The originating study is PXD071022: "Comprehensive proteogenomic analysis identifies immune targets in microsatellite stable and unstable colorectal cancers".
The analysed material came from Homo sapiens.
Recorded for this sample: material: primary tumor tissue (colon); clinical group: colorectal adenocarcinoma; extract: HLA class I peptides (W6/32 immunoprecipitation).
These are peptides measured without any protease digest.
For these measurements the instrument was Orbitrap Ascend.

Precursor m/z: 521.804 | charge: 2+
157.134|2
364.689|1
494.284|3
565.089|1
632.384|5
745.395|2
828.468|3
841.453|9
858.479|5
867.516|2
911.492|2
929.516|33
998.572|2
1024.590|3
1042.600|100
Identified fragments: y5 = 632.384 | y7 +PE = 858.479 | y8 +A = 929.516 | b8 = 911.492 | y7-17 = 841.453 | a2 = 157.134 | precursor = 1042.600
Candidate: LAPERRSTL
Posterior probability: 99%
Other possibilities: none
Molecular formula: C44H79N15O14; Source protein: Oxidative stress-responsive serine-rich protein 1 (OSER1, Q9NX31); Location: 226-234; Organism: Homo sapiens